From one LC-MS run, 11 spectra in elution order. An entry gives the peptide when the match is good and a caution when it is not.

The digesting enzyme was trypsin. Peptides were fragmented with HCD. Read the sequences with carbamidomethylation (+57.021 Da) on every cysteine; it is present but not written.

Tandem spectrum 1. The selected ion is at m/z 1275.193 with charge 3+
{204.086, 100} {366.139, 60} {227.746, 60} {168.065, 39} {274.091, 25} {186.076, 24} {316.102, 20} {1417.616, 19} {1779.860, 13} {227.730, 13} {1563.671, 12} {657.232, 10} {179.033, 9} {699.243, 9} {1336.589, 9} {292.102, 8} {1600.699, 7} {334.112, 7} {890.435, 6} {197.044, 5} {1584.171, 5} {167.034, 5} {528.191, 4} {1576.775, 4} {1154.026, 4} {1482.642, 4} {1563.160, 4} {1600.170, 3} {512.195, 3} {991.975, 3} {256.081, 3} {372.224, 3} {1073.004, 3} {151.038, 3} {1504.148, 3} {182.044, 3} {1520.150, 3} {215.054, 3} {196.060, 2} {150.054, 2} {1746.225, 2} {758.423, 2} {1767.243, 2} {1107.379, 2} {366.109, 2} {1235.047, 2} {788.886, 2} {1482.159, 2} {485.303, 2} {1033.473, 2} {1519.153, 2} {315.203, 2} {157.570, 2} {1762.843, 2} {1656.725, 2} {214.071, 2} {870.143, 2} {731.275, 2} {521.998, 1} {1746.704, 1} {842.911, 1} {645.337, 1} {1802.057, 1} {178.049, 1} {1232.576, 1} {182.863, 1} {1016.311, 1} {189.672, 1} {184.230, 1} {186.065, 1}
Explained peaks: y3 (315.203); y4 (372.224); y5 (485.303); y6 (645.337); y7 (758.423); y9 (1033.473); ox HexNAc-2H2O (168.065); ox HexNAc-H2O (186.076); ox HexNAc (204.086); ox NeuAc-H2O (274.091); ox NeuAc (292.102); ox HexHexNAc (366.139); ox Hex2HexNAc (528.191); ox HexHexNAcNeuAc (657.232); Y0²⁺ (788.886); Y1²⁺ (890.435); Y2²⁺ (991.975); Y3²⁺ (1073.004); Y4²⁺ (1154.026); Y5²⁺ (1235.047); Y0 (1576.775); Y1 (1779.860)
Peptide: KNSTLCDLCIGPAK carrying about 2246 Da of N-glycan of unsettled composition, taking the precursor as the M+1 isotope peak, 90%

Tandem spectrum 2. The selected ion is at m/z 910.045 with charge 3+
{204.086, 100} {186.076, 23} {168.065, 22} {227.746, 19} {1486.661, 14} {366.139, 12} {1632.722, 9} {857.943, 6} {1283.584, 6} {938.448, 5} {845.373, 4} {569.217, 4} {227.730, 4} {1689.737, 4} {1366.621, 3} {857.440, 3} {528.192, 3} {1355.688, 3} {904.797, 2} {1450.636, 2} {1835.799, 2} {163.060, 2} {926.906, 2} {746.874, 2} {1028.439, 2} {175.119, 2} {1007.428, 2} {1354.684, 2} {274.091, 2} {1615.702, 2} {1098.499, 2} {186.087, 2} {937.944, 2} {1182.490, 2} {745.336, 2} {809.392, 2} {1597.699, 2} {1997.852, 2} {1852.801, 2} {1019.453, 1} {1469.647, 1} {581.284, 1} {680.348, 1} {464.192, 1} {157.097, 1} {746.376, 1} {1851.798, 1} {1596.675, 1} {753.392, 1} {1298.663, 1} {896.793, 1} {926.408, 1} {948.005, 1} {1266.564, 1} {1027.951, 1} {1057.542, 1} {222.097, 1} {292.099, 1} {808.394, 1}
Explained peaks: y1 (175.119); y4 (581.284); y5 (680.348); y6 (809.392); y9 (1098.499); b2 (186.087); ox HexNAc-2H2O (168.065); ox HexNAc-H2O (186.076); ox HexNAc (204.086); ox HexHexNAc (366.139); ox Hex2HexNAc (528.192); Y2²⁺ (845.373); Y4²⁺ (1007.428); Y0 (1283.584); Y1 (1486.661); Y1+Fuc (1632.722); Y2 (1689.737); Y2+Fuc (1835.799); Y3 (1851.798); int(VG) (157.097); Y3 iso1 (1852.801)
Peptide: NATGMEVGWYR with an N-glycan of about 1445 Da, composition not settled, 90%

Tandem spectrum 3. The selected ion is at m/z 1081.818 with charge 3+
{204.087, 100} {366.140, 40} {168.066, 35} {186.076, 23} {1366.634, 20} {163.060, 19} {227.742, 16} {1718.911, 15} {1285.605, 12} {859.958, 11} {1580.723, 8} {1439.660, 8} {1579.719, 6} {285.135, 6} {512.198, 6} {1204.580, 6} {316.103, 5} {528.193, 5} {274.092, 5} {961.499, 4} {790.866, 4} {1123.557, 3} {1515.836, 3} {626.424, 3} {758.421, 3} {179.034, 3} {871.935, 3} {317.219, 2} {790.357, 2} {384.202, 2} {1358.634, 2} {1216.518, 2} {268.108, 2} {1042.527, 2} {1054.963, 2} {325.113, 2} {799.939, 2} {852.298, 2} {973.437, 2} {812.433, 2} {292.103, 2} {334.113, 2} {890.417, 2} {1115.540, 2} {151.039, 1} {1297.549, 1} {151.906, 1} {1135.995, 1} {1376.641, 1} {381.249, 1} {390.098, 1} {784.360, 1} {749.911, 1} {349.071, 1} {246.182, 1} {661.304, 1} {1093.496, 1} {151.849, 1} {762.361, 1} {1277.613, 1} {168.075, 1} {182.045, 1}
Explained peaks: y2 (246.182); y3 (317.219); y6 (626.424); b2 (285.135); b3 (384.202); b5 (661.304); b6 (762.361); b7 (890.417); ox HexNAc-2H2O (168.066); ox HexNAc-H2O (186.076); ox HexNAc (204.087); ox HexHexNAc (366.140); ox HexHexNAcFuc (512.198); ox Hex2HexNAc (528.193); Y0²⁺ (758.421); Y1²⁺ (859.958); Y2²⁺ (961.499); Y3²⁺ (1042.527); Y4²⁺ (1123.557); Y5²⁺ (1204.580); Y0 (1515.836); Y1 (1718.911); int(PLVA) (381.249)
Peptide: FHVNYTQPLVAVK with an N-glycan of about 1728 Da, composition not settled, 90%

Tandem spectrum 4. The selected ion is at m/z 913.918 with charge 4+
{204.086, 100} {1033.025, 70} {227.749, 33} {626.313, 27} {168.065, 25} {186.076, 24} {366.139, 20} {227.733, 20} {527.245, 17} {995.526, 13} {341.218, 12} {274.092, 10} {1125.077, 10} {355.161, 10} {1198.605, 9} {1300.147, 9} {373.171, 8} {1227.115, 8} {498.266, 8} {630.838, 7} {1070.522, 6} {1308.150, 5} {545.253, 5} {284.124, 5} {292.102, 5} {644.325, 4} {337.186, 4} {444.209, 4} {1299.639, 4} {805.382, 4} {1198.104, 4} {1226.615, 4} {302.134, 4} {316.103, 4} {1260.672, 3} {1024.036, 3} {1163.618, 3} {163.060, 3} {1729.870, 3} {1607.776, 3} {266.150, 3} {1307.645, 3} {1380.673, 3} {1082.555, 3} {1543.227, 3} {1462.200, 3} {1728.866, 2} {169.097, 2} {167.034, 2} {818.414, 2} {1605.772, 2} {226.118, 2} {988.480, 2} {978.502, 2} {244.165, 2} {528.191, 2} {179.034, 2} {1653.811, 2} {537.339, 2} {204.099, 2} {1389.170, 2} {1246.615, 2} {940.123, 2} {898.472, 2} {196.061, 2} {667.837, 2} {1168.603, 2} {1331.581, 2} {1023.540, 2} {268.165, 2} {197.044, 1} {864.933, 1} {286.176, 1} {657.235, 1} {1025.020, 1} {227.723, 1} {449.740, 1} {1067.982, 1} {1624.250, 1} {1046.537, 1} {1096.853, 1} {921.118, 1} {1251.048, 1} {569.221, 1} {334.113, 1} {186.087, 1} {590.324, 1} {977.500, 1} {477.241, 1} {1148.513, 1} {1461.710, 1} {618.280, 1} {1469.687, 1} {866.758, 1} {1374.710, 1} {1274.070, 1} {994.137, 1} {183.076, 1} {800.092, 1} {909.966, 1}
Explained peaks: y2 (244.165); y3 (341.218); y5 (537.339); y9 (1046.537); y11 (1246.615); b3 (286.176); b2-H2O (169.097); b3-H2O (268.165); ox HexNAc-2H2O (168.065); ox HexNAc-H2O (186.076); ox HexNAc (204.086); ox HexHexNAc (366.139); ox Hex2HexNAc (528.191); Y2+Fuc³⁺ (866.758); Y0²⁺ (1023.540); Y1²⁺ (1125.077); Y1+Fuc²⁺ (1198.104); Y2²⁺ (1226.615); Y2+Fuc²⁺ (1299.639); Y3²⁺ (1307.645); Y5²⁺ (1469.687); Y0²⁺ iso1 (1024.036); Y1+Fuc²⁺ iso1 (1198.605); Y2²⁺ iso1 (1227.115); Y2+Fuc²⁺ iso1 (1300.147); Y3²⁺ iso1 (1308.150)
Peptide: VSVVNSTLAEAHWDPVPPK with an N-glycan of about 1607 Da, composition not settled, 90%

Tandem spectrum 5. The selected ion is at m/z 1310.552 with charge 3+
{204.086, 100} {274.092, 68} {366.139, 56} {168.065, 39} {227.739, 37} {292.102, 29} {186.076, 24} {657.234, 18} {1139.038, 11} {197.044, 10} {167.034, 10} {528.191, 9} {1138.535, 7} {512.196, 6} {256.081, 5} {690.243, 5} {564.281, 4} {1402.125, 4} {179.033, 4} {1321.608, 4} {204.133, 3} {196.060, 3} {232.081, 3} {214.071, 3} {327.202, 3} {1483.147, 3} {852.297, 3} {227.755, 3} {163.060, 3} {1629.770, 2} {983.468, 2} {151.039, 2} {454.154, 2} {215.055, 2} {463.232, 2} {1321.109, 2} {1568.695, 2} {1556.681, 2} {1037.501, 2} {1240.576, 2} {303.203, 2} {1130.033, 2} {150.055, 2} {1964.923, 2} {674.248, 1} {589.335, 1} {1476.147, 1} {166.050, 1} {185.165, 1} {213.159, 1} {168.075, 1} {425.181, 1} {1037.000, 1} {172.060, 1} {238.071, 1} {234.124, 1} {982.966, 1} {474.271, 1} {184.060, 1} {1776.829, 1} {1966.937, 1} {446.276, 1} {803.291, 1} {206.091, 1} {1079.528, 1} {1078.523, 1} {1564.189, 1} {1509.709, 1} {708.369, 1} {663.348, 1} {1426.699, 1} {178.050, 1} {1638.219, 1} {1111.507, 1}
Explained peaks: y2 (204.133); y3 (303.203); y4 (463.232); y5 (564.281); y6 (663.348); b2 (213.159); b3 (327.202); b4 (474.271); b6 (708.369); b10 (1078.523); b14 (1509.709); a2 (185.165); a4 (446.276); ox HexNAc-2H2O (168.065); ox HexNAc-H2O (186.076); ox HexNAc (204.086); ox NeuAc-H2O (274.092); ox NeuAc (292.102); ox HexHexNAc (366.139); ox HexHexNAcFuc (512.196); ox Hex2HexNAc (528.191); ox HexHexNAcNeuAc (657.234); Y0²⁺ (1037.000); Y1²⁺ (1138.535); Y3²⁺ (1321.109); Y4²⁺ (1402.125); Y5²⁺ (1483.147); int(NFY) (425.181); Y0²⁺ iso1 (1037.501); b10 iso1 (1079.528); Y1²⁺ iso1 (1139.038); Y3²⁺ iso1 (1321.608)
Peptide: VINFYAGANQSMNVTCVGK with an N-glycan of composition HexNAc3Hex5Fuc1NeuAc1 (+1856.656 Da); the site is not settled, 90%

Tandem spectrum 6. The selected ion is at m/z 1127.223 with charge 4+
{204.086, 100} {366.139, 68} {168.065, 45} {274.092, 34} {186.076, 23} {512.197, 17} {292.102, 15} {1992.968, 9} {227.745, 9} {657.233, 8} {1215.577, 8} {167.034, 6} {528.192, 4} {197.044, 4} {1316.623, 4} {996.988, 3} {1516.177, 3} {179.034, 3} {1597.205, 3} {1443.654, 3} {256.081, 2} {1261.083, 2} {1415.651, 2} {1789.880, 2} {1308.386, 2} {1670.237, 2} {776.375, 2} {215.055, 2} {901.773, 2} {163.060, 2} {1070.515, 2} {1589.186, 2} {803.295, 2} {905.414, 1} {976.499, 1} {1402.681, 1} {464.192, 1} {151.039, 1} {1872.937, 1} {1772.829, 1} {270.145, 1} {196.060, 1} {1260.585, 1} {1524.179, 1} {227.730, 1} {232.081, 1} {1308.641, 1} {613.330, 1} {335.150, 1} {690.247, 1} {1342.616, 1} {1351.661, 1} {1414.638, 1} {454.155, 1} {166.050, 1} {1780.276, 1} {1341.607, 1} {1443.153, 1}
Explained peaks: y2 (335.150); y3 (464.192); y6 (776.375); y7 (905.414); y10 (1215.577); y11 (1316.623); ox HexNAc-2H2O (168.065); ox HexNAc-H2O (186.076); ox HexNAc (204.086); ox NeuAc-H2O (274.092); ox NeuAc (292.102); ox HexHexNAc (366.139); ox HexHexNAcFuc (512.197); ox Hex2HexNAc (528.192); ox HexHexNAcNeuAc (657.233); Y1²⁺ (996.988); Y4²⁺ (1260.585); Y5²⁺ (1341.607); Y0 (1789.880); Y1 (1992.968); Y4²⁺ iso1 (1261.083)
Peptide: FLN[+2715.9626]VTPNVEVNVECR, 90%

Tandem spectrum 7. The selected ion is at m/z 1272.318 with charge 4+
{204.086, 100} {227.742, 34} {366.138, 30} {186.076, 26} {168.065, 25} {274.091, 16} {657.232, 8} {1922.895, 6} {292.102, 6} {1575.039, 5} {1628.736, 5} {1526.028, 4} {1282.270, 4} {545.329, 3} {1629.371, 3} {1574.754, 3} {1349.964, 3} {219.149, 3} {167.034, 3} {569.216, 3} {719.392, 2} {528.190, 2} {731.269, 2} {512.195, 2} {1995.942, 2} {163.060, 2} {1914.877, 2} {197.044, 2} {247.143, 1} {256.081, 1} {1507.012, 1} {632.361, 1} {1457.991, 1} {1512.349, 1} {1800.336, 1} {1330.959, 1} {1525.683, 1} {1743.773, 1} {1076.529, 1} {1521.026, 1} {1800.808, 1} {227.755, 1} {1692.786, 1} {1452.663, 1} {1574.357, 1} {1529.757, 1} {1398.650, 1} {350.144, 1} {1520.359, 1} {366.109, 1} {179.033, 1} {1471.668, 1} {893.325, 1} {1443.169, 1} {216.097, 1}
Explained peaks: no assignments
Peptide: no confident match

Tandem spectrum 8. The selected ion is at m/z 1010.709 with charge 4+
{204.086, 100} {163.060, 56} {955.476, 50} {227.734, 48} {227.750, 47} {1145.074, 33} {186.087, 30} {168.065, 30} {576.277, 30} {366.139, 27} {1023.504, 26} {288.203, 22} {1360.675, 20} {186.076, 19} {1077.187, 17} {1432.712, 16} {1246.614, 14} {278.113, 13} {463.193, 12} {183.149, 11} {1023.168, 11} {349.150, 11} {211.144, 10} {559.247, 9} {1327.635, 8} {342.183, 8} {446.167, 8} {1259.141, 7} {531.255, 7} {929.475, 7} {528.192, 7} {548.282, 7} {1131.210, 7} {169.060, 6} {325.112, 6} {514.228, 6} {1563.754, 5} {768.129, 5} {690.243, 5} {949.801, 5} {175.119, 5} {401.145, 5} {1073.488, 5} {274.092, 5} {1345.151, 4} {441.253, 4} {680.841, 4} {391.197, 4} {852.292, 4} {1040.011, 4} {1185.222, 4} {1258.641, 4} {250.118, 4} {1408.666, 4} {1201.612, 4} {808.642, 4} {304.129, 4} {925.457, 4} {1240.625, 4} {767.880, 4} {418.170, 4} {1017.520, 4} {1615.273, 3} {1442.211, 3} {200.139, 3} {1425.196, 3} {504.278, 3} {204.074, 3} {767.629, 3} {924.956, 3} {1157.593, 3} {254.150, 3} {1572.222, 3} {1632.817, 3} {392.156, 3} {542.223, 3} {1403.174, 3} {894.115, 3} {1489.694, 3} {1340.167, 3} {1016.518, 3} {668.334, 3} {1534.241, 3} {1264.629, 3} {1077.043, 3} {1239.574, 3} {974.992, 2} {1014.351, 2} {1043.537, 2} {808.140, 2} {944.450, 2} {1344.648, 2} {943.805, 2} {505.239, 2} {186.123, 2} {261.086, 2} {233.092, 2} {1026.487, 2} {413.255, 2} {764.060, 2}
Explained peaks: y1 (175.119); y2 (288.203); y4 (504.278); y10 (1157.593); y19²⁺ (1043.537); b2 (186.087); b3 (349.150); b4 (463.193); b5 (576.277); b9 (1016.518); b2-NH3 (169.060); b4-NH3 (446.167); b5-NH3 (559.247); a5 (548.282); ox HexNAc-2H2O (168.065); ox HexNAc-H2O (186.076); ox HexNAc (204.086); ox HexHexNAc (366.139); ox Hex2HexNAc (528.192); Y2⁴⁺ (767.629); Y3⁴⁺ (808.140); Y1³⁺ (955.476); Y2³⁺ (1023.168); Y3³⁺ (1077.187); Y4³⁺ (1131.210); Y5³⁺ (1185.222); Y1²⁺ (1432.712); Y2²⁺ (1534.241); Y3²⁺ (1615.273); int(LP-CO) (183.149); int(GK) (186.123); int(LP) (211.144); int(NY-CO) (250.118); int(NY) (278.113); int(PIM) (342.183); int(YNL) (391.197); int(NYN) (392.156); int(PIMV) (441.253); int(NYNL) (505.239); Y2⁴⁺ iso1 (767.880); Y2⁴⁺ iso2 (768.129); Y2³⁺ iso1 (1023.504)
Peptide: ANYNLPIMVTDSGKPPMTN[+1378.4757]ITDLR, 90%

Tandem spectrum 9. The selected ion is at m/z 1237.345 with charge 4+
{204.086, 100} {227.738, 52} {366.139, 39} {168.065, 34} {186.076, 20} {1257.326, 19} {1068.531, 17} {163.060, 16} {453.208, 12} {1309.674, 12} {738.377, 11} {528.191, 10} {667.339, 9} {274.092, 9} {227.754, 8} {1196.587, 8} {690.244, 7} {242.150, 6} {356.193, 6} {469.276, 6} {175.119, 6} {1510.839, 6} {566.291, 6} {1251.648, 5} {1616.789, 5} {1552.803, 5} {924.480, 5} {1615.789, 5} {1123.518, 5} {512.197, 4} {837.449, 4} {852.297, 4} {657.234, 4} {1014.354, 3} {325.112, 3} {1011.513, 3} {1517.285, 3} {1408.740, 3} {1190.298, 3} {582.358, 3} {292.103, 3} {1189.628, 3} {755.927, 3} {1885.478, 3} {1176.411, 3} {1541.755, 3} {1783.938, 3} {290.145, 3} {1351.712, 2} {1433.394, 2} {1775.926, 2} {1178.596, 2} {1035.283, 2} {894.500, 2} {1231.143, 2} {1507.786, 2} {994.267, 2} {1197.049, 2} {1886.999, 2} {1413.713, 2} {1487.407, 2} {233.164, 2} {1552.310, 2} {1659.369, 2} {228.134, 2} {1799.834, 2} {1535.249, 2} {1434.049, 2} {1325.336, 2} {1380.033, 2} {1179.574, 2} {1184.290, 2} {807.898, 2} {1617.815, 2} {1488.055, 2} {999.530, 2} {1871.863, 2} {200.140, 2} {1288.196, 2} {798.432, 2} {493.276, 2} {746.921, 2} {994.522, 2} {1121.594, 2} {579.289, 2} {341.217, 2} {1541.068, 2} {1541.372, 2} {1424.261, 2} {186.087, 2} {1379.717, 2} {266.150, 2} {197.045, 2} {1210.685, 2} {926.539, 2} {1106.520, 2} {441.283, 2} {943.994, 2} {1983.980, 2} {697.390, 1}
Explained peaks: y1 (175.119); y2 (290.145); y3 (453.208); y4 (566.291); y5 (667.339); y6 (738.377); y7 (837.449); y8 (924.480); y9 (1011.513); y10 (1068.531); y11 (1196.587); y12 (1309.674); y13 (1408.740); y15 (1552.803); b2 (242.150); b3 (356.193); b4 (469.276); b5 (582.358); b7 (798.432); b8 (926.539); b14 (1510.839); b14²⁺ (755.927); y11-NH3 (1179.574); b13-H2O²⁺ (697.390); b14-H2O²⁺ (746.921); b18-NH3²⁺ (999.530); a4 (441.283); ox HexNAc-2H2O (168.065); ox HexNAc-H2O (186.076); ox HexNAc (204.086); ox HexHexNAc (366.139); ox Hex2HexNAc (528.191); Y0³⁺ (1189.628); Y1³⁺ (1257.326); Y0²⁺ (1783.938); Y1²⁺ (1885.478); int(QG) (186.087); int(NI-CO) (200.140); int(NI) (228.134); int(NIL) (341.217)
Peptide: IQNILSEKPSVTTVYINNGSVLQGSSVATIYDR, glycosylated (about 1378 Da of glycan, composition uncertain), taking the precursor as the M+1 isotope peak, 90%

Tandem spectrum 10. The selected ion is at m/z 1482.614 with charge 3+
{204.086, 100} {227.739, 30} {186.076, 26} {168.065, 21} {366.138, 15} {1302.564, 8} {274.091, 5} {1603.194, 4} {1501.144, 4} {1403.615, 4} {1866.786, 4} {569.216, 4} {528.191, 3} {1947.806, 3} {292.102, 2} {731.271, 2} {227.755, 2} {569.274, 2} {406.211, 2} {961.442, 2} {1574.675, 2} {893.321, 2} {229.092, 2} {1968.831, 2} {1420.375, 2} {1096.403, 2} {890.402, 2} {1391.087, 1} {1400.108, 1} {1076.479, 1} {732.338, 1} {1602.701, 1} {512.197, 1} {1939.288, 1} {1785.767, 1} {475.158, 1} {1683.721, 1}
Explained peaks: y3 (406.211); y4 (569.274); y5 (732.338); y7 (890.402); y8 (961.442); y9 (1076.479); y11 (1302.564); y12 (1403.615); b2 (229.092); b4 (475.158); b18-H2O (1947.806); ox HexNAc-2H2O (168.065); ox HexNAc-H2O (186.076); ox HexNAc (204.086); ox HexHexNAc (366.138); ox HexHexNAcFuc (512.197); ox Hex2HexNAc (528.191); Y1²⁺ (1501.144); Y2²⁺ (1602.701); Y3²⁺ (1683.721); Y2²⁺ iso1 (1603.194)
Peptide: NNMDFSICISNVTPEDAGTYYCVK plus an N-glycan near 1648 Da; its composition is open, 90%

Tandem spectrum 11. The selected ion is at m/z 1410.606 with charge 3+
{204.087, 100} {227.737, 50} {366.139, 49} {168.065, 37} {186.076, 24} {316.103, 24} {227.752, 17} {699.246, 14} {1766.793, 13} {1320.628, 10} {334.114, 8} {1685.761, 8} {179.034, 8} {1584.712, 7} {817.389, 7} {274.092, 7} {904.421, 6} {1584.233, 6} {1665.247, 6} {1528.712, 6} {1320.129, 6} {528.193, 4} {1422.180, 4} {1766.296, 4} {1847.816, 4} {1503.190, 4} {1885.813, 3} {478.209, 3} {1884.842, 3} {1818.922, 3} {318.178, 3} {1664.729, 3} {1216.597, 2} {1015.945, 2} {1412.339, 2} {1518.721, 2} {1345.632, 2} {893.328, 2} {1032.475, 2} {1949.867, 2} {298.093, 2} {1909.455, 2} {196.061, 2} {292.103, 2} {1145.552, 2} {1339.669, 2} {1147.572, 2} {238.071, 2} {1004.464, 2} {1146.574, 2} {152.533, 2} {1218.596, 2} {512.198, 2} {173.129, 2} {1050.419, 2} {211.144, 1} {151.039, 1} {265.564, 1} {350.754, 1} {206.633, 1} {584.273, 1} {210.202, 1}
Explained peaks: y3 (318.178); y4 (478.209); y7 (817.389); y8 (904.421); y9 (1032.475); y10 (1145.552); y11 (1216.597); y12 (1345.632); a2 (173.129); ox HexNAc-2H2O (168.065); ox HexNAc-H2O (186.076); ox HexNAc (204.087); ox HexHexNAc (366.139); ox HexHexNAcFuc (512.198); ox Hex2HexNAc (528.193); Y0²⁺ (1218.596); Y1²⁺ (1320.129); Y5²⁺ (1664.729); Y1²⁺ iso1 (1320.628)
Peptide: SLGEVNFTATAEALQSPELCGNK carrying about 1794 Da of N-glycan of unsettled composition, 90%